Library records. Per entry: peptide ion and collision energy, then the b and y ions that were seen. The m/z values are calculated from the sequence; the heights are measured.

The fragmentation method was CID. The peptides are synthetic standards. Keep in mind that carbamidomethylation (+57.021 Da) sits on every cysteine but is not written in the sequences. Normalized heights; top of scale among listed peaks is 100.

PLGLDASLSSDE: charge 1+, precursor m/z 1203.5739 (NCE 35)
381.250 | 1 b4
437.151 | 2 y4
496.277 | 34 b5
550.235 | 3 y5
567.314 | 13 b6
637.268 | 4 y6
654.346 | 12 b7
708.305 | 9 y7
767.430 | 19 b8
823.332 | 4 y8
854.462 | 16 b9
936.416 | 4 y9
941.494 | 11 b10
993.437 | 11 y10
1056.521 | 100 b11
1106.521 | 3 y11

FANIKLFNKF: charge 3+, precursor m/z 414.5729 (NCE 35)
166.086 | 4 y1
219.113 | 17 b2
287.671 | 1 b5^2
294.181 | 1 y2
333.156 | 4 b3
334.692 | 7 y5^2
344.213 | 1 b6^2
398.739 | 3 y6^2
408.224 | 2 y3
446.240 | 3 b4
455.281 | 6 y7^2
512.303 | 100 y8^2
538.816 | 3 b9^2
547.821 | 56 y9^2
555.293 | 7 y4
668.377 | 5 y5
796.472 | 2 y6

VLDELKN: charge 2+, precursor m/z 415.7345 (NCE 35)
133.061 | 6 y1
213.160 | 33 b2
261.156 | 6 y2
328.187 | 7 b3
349.708 | 4 b6^2
366.200 | 2 y6^2
374.240 | 12 y3
457.229 | 6 b4
503.282 | 5 y4
570.313 | 11 b5
618.309 | 100 y5
698.408 | 15 b6
731.393 | 6 y6

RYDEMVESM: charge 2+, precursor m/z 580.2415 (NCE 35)
237.090 | 47 y2
348.145 | 23 b5^2
366.133 | 29 y3
397.679 | 4 b6^2
435.199 | 2 b3
462.200 | 16 b7^2
465.201 | 12 y4
505.716 | 59 b8^2
564.241 | 6 b4
596.242 | 4 y5
695.282 | 23 b5
725.284 | 1 y6
794.350 | 90 b6
923.393 | 100 b7
1010.425 | 41 b8

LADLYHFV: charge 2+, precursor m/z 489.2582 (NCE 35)
185.128 | 26 b2
265.155 | 4 y2
300.155 | 20 b3
397.198 | 2 y6^2
402.214 | 8 y3
413.239 | 13 b4
430.719 | 10 b7^2
565.277 | 36 y4
576.303 | 4 b5
678.361 | 15 y5
713.362 | 4 b6
793.388 | 100 y6
860.430 | 4 b7
864.425 | 12 y7

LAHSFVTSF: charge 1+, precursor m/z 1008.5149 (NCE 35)
322.187 | 4 b3
354.166 | 2 y3
409.219 | 11 b4
556.288 | 27 b5
600.303 | 5 y5
655.356 | 100 b6
687.335 | 2 y6
756.404 | 55 b7
824.394 | 59 y7
843.436 | 62 b8

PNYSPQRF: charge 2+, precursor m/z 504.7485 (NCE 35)
166.086 | 7 y1
212.103 | 51 b2
274.153 | 2 y4^2
317.669 | 1 y5^2
322.187 | 10 y2
375.166 | 33 b3
399.201 | 5 y6^2
422.209 | 38 b7^2
450.246 | 4 y3
456.222 | 3 y7^2
462.198 | 27 b4
547.299 | 100 y4
559.251 | 1 b5
634.331 | 65 y5
687.310 | 2 b6
797.394 | 75 y6
843.411 | 6 b7
911.437 | 19 y7

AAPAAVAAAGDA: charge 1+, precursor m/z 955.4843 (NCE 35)
311.171 | 2 b4
382.208 | 4 b5
475.215 | 4 y6
481.277 | 17 b6
552.314 | 36 b7
574.283 | 3 y7
623.351 | 58 b8
645.320 | 2 y8
694.388 | 100 b9
751.410 | 46 b10
813.410 | 46 y10
866.437 | 81 b11